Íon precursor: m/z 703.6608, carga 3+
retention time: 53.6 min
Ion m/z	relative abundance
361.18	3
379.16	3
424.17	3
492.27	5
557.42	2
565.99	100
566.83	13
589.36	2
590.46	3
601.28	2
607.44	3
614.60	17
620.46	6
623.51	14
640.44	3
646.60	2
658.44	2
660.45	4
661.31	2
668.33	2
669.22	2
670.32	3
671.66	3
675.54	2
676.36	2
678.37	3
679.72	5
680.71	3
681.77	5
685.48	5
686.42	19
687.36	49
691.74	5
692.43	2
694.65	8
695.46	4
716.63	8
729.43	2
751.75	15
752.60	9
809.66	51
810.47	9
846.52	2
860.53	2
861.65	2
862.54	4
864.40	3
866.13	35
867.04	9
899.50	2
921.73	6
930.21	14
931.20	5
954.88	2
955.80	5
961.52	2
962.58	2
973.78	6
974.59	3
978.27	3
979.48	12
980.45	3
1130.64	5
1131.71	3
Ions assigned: 361.18: b3-H2O, 379.16: b3, 492.27: b4, 565.99: y9++, 589.36: b5-H2O, 607.44: b5, 614.60: y10-H2O++ or y15-H2O+++, 623.51: y10++, 678.37: b6, 716.63: y11++, 751.75: y12++, 809.66: y13++, 864.40: b7, 866.13: y14++, 930.21: y15++, 979.48: b8, 980.45: b8 isotope, 1130.64: y9, 1131.71: y9 isotope
Rank 1: YSQIDAWDPPQEFDKNR
P(correct): 99%
Elemental formula: C94H133N25O31
Calculated mass: 2107.9599 Da
Bond coverage: 7 of 16
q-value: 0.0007
Protein match: Uncharacterized protein (SAMN02745229_03920, A0A1M6FI93)
Taxon: Butyrivibrio fibrisolvens
Stretches of unproven order: Y1-S2, P9-R17

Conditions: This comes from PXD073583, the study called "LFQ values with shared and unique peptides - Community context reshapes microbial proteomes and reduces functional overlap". The sample: medium: YCFA medium. Proteins were proteolysed with trypsin. Fragmentation technique: CID. Expect fragment mass errors of up to 0.5 m/z.